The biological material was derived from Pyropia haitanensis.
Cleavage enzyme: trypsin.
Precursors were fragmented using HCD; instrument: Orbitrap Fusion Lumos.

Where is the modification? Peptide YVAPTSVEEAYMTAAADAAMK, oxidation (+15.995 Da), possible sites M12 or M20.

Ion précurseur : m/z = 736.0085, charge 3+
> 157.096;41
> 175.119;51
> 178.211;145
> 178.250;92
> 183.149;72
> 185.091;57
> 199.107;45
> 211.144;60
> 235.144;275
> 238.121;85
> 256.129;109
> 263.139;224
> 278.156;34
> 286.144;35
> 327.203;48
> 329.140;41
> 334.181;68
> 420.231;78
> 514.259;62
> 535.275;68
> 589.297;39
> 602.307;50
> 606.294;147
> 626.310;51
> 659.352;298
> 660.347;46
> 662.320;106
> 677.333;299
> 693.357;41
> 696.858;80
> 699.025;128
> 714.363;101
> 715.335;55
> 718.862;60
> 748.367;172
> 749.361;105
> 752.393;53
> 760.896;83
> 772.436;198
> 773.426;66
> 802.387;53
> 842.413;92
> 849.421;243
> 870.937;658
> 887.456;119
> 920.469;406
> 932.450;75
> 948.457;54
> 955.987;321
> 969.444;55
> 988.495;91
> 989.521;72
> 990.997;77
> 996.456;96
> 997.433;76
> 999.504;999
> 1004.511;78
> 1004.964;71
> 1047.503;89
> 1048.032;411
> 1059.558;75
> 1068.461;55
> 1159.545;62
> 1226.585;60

ion(s): y7 at 677.333, y8 at 748.367 and y9 at 849.421 | fits: M12 | does not fit: M20. Modification site M12, peptide YVAPTSVEEAYM[Oxidation]TAAADAAMK.

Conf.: 99%
What each peak is: 677.333 is y7 | 235.144 is a2 | 849.421 is y9 | 263.139 is b2 | 748.367 is y8 | 606.294 is y6 | 996.456 is y10 | 1047.503 is b10 | 420.231 is y4 | 334.181 is b3 | 286.144 is int. PTS | 278.156 is y2